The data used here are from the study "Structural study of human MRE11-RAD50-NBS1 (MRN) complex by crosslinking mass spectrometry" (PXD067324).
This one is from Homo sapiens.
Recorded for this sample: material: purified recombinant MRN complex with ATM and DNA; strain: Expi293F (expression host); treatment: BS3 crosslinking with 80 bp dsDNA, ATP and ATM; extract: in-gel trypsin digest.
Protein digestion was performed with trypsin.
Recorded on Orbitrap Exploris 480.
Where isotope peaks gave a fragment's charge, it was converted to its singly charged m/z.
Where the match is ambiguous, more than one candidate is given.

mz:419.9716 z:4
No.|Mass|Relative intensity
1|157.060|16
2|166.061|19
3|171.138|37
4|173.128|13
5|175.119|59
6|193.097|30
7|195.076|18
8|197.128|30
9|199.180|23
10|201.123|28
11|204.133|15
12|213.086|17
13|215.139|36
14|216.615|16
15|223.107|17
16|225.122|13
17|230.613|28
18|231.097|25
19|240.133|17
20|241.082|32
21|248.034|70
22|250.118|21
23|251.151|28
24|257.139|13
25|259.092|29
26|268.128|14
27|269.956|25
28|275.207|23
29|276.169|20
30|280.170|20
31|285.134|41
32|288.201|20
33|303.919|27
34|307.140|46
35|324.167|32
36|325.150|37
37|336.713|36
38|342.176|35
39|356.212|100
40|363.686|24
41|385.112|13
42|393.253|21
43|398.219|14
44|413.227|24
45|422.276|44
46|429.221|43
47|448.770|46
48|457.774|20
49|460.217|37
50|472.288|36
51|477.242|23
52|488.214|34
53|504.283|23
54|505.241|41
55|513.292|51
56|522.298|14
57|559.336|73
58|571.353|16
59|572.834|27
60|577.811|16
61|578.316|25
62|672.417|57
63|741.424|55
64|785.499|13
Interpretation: (fo)-QKGYEEEIIHFKK
Conf.: 0.60
Runners-up: QK(fo)GYEEEIIHFKK 0.30
The peaks do not settle the modification site.
From protein: DNA repair protein RAD50 (RAD50, Q92878)
Species: Homo sapiens
Assignments for the leading candidate:
m/z 157.060: b1
m/z 268.128: b2-17
m/z 275.207: y2
m/z 280.170: y4^2
m/z 324.167: b3-18
m/z 325.150: b3-17
m/z 336.713: y5^2
m/z 342.176: b3
m/z 393.253: y6^2
m/z 398.219: IHF internal
m/z 413.227: HFK internal
m/z 422.276: y3
m/z 448.770: y7-18^2
m/z 457.774: y7^2
m/z 477.242: a4
m/z 488.214: b4-17
m/z 505.241: b4
m/z 513.292: y8-18^2
m/z 522.298: y8^2
m/z 559.336: y4
m/z 577.811: y9-18^2
m/z 578.316: y9-17^2
m/z 672.417: y5
m/z 785.499: y6